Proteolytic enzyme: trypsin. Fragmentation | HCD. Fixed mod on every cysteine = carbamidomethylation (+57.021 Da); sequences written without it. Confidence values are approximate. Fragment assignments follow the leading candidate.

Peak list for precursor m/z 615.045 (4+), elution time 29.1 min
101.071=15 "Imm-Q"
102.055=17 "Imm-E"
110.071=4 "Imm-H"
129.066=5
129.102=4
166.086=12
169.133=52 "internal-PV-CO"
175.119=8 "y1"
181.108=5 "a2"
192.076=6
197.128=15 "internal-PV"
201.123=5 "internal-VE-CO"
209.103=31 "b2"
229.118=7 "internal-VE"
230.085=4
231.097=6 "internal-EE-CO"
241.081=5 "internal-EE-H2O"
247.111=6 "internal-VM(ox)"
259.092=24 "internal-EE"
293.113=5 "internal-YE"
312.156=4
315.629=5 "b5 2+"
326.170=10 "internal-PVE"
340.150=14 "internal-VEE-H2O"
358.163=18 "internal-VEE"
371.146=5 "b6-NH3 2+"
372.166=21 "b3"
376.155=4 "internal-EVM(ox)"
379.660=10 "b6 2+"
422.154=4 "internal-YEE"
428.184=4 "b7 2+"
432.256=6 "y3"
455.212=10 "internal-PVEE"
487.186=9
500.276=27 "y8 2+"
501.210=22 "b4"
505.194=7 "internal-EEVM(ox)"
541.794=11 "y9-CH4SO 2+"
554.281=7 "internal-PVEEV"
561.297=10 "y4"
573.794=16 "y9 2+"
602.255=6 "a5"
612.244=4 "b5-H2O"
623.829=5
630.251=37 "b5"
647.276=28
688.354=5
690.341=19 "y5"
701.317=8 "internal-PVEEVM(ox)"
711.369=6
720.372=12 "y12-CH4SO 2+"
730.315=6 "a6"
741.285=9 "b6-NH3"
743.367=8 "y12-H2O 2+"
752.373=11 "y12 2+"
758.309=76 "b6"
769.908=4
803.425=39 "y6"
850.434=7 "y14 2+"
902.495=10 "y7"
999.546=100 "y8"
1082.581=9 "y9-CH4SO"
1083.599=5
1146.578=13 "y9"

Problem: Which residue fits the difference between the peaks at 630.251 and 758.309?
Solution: gap=128.058; residue=glutamine (Q); residue mass=128.059

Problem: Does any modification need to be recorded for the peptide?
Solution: Yes, specifically oxidation on M12.

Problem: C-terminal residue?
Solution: Residue: arginine (R).

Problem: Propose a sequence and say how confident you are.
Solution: AHYEEQPVEEVM(ox)PVLEEKER
Confidence in the match: confident, 99%
Other possibilities: none found